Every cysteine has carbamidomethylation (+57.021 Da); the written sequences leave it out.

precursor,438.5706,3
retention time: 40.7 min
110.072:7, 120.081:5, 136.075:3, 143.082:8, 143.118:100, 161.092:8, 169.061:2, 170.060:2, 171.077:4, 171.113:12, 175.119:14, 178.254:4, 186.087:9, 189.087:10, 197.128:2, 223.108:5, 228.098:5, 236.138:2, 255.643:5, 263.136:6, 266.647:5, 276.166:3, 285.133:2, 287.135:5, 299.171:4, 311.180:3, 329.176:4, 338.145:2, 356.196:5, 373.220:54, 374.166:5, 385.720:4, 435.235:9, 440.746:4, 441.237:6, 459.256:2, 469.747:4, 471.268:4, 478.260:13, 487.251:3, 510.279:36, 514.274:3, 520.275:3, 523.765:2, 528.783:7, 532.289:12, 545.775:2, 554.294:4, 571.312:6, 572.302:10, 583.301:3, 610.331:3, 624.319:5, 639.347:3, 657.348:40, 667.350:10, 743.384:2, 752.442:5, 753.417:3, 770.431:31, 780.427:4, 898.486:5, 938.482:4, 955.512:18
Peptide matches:
* GISTGQLFHPTR [99%]
Modifications: none
Calculated mass: 1312.6888 Da
Error: +0.9 ppm
Share of listed intensity explained: 77%
Observed mass: 1312.690 Da
Stretches of unproven order: G1-I2
Annotation: {"110.072": "H immonium", "120.081": "F immonium", "143.118": "a2", "161.092": "internal-ST-CO", "171.077": "internal-ST-H2O", "171.113": "b2", "175.119": "y1", "186.087": "internal-GQ", "189.087": "internal-ST", "255.643": "y4^2", "276.166": "y2", "285.133": "internal-FH", "287.135": "internal-TGQ", "299.171": "internal-GQL", "329.176": "y5^2", "356.196": "y3-NH3", "373.220": "y3", "374.166": "internal-STGQ", "385.720": "y6^2", "440.746": "y7-H2O^2", "441.237": "y7-NH3^2", "469.747": "y8-NH3^2", "478.260": "y8^2", "510.279": "y4", "520.275": "y9-NH3^2", "528.783": "y9^2", "572.302": "y10^2", "639.347": "b7-H2O", "657.348": "precursor^2", "770.431": "y6", "898.486": "y7", "938.482": "y8-NH3", "955.512": "y8"}
Further peaks fit a co-eluting peptide: GLARPDGLPPYR, charge 3, m/z 437.91; its peaks: y3 435.235, y4 532.289, b6 610.331, b7 667.350

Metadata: The sample is from Moorella thermoacetica ATCC 39073. Experimental condition: strain: ATCC 39073. Digest: trypsin. Instrument used: Orbitrap Fusion Lumos. Fragmentation used: HCD.